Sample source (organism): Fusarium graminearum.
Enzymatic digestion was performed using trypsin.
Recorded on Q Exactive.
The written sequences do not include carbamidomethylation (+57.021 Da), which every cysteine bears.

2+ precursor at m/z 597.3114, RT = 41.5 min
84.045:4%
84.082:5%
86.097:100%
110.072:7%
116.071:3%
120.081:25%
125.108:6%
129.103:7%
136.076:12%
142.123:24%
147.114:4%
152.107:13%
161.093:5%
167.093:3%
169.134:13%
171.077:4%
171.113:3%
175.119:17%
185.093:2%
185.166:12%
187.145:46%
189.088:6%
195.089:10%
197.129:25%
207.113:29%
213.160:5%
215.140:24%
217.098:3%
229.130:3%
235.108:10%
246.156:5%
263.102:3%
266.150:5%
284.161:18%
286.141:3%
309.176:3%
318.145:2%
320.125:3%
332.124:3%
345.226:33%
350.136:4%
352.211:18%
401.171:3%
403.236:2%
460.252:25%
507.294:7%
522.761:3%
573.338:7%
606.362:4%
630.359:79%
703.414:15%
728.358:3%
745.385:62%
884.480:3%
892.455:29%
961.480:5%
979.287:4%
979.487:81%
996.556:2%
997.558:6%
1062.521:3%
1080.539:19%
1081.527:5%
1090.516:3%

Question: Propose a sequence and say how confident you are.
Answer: LTSFDGIDVAR
Certainty: 99%

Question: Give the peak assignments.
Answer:
175.12  y1
246.16  y2
345.23  y3
460.25  y4
573.34  y5
630.36  y6
745.39  y7
892.46  y8
979.49  y9
1080.54  y10
215.14  b2
229.13  y2-NH3
728.36  y7-NH3
961.48  y9-H2O
1062.52  y10-H2O
197.13  b2-H2O
284.16  b3-H2O
187.15  a2
161.09  int. TS-CO
171.08  int. TS-H2O
171.11  int. GI
189.09  int. TS
207.11  int. SF-CO
217.10  int. SF-H2O
235.11  int. SF
263.10  int. FD
286.14  int. DGI
320.13  int. FDG
332.12  int. SFD-H2O
350.14  int. SFD
401.17  int. DGID
86.10  immonium L/I
120.08  immonium F